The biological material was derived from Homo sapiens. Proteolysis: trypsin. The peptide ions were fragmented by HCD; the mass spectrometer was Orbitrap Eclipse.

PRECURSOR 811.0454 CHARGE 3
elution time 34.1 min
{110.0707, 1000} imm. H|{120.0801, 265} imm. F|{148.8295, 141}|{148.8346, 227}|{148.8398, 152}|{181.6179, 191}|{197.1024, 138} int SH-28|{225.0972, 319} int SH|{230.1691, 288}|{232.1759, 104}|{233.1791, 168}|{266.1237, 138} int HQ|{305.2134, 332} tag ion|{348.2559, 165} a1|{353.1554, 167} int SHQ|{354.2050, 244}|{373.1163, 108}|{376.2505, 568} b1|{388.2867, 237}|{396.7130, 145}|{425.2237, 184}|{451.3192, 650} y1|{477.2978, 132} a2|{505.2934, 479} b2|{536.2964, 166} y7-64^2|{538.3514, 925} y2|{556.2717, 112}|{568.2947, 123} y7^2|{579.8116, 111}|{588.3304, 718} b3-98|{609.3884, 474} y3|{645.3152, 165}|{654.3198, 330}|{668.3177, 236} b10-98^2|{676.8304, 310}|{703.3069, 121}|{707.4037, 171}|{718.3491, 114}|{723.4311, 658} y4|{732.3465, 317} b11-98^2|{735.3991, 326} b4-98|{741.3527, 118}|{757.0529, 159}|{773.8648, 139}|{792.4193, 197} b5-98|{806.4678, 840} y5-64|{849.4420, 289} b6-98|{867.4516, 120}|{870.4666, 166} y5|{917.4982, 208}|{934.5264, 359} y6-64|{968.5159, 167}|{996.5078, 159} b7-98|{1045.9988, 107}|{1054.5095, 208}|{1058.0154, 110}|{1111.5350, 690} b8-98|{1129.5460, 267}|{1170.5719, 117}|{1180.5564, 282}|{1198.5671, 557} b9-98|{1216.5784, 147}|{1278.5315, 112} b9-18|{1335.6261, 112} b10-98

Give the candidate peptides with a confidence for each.
[TMTpro]-AET[Phospho]FGGFDSHQM[Oxidation]NASK[TMTpro]
Match confidence: very strong, 99%

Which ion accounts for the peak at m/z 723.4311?
m/z 723.4311 is assigned as y4, that is, the last 4 residues (NASK), charge 1+.

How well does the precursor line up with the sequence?
A theoretical m/z of 811.0464 puts the error at -1.2 ppm.